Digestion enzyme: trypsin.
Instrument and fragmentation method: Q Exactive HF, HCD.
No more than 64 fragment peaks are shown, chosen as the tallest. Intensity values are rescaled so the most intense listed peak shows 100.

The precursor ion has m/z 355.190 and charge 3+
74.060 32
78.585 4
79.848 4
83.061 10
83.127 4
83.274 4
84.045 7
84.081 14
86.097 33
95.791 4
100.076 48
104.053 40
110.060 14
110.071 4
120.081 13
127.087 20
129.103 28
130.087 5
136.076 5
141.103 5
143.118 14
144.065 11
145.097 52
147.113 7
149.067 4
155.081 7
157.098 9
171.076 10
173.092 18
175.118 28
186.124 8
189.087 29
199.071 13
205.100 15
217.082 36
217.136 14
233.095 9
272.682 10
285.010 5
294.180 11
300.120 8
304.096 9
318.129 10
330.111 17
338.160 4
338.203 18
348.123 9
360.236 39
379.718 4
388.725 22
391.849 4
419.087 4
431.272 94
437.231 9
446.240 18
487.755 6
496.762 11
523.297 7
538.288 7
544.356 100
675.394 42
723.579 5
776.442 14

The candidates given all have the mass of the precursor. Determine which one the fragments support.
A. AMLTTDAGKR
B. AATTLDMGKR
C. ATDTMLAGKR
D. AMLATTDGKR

The answer is ATDTMLAGKR, option C.

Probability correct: 99%
Marked peaks: y1 175.118 | y3 360.236 | y4 431.272 | y5 544.356 | y5^2 272.682 | y6 675.394 | y6^2 338.203 | y7 776.442 | y7^2 388.725 | y8^2 446.240 | y9^2 496.762 | b2 173.092 | y7-H2O^2 379.718 | y8-H2O^2 437.231 | y9-H2O^2 487.755 | b2-H2O 155.081 | a2 145.097 | internal-GK 186.124 | internal-TD-CO 189.087 | internal-TD-H2O 199.071 | internal-TM-CO 205.100 | internal-TD 217.082 | internal-TM 233.095 | internal-TDT-H2O 300.120 | internal-TDT 318.129 | internal-DTM-H2O 330.111 | internal-DTM 348.123 | imm. T 74.060 | imm. K-NH3 84.081 | imm. L/I 86.097 | imm. M 104.053